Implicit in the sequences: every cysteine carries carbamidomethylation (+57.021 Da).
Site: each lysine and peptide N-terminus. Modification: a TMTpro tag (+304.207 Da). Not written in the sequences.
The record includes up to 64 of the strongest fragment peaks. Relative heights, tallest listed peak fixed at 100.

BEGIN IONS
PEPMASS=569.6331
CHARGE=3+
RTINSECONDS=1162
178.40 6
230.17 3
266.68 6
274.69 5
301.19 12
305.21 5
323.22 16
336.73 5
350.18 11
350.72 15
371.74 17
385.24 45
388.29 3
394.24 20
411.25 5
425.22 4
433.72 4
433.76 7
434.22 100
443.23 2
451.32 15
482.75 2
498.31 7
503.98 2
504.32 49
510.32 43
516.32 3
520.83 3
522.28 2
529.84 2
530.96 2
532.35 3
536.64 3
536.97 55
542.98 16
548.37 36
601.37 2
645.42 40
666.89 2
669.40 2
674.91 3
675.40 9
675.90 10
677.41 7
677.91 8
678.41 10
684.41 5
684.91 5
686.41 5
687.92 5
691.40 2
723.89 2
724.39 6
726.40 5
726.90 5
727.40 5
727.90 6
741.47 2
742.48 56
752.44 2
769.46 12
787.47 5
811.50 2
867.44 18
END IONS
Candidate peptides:
* ARS(ph)VS(ph)PPPK [firm]
Formula: C57[13C]14H123N15[15N]4O24P2; Precursor mass error: -2.3 ppm; Backbone bonds with an ion: 6 of 8; Source protein: Serine/arginine-rich splicing factor 6 (SRSF6, Q13247); Residues: 312-320
Peaks accounted for: b2²⁺ (266.68), y2²⁺ (274.69), b3-H3PO4²⁺ (301.19), tag ion (305.21), y3²⁺ (323.22), b3²⁺ (350.18), b4-H3PO4²⁺ (350.72), y4²⁺ (371.74), b5-H3PO4²⁺ (434.22), y1 (451.32), b6-H3PO4²⁺ (482.75), b2 (532.35), precursor-H3PO4³⁺ (536.97), y2 (548.37), b3-H3PO4 (601.37), y3 (645.42), y4 (742.48), y5-H3PO4 (811.50), b5-H3PO4 (867.44)

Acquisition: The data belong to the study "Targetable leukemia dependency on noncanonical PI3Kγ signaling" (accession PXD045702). The analysed material came from Homo sapiens. Conditions of this sample: extract: phosphopeptide enrichment (Fe-NTA). The digest was prepared with trypsin. Instrument used: Orbitrap Fusion Lumos. Fragmentation used: HCD.